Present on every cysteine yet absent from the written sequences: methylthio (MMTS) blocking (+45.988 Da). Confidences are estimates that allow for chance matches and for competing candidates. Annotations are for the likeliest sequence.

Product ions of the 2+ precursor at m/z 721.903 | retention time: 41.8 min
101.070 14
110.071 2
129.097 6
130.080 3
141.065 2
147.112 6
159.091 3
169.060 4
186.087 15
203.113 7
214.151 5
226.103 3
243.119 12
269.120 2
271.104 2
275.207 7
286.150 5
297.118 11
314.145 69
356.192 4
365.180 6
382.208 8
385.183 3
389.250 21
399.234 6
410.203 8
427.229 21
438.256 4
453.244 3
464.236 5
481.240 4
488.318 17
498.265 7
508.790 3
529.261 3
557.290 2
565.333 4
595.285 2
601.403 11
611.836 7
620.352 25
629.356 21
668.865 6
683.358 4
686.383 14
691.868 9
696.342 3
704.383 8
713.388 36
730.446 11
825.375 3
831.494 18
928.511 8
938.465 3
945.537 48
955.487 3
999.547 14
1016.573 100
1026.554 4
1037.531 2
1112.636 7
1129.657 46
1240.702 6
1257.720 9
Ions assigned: y1 = 147.112, y2 = 275.207, y3 = 389.250, y4 = 488.318, y5 = 601.403, y6 = 730.446, y7 = 831.494, y8 = 945.537, y9 = 1016.573, y9++ = 508.790, y10 = 1129.657, y10++ = 565.333, y11 = 1257.720, y11++ = 629.356, y12++ = 686.383, b2 = 186.087, b3 = 314.145, b4 = 427.229, b5 = 498.265, b9 = 955.487, y8-NH3 = 928.511, y9-NH3 = 999.547, y10-NH3 = 1112.636, y11-H2O++ = 620.352, b2-NH3 = 169.060, b3-NH3 = 297.118, b4-NH3 = 410.203, b5-NH3 = 481.240, b6-NH3 = 595.285, b8-NH3 = 825.375, b9-NH3 = 938.465, b10-NH3 = 1037.531, a3 = 286.150, a4 = 399.234, prec-NH3++ = 713.388, internal NQL = 356.192, Q immonium = 101.070
Potential peptides:
1. ANQLANTEIVNKK: 99%
Modified residues: none
Calculated mass: 1441.7889 Da
Share of listed intensity explained: 83%
Cleavages seen: 12 of 12
From protein: Uncharacterized protein (PSON_ATCC_30995.1.T0880154, A0A8S1PVU4)
Location: 313-325
Measured neutral mass: 1441.791 Da
Stretches of unproven order: none

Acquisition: Proteolytic enzyme: trypsin. Data acquired on LTQ Orbitrap Elite.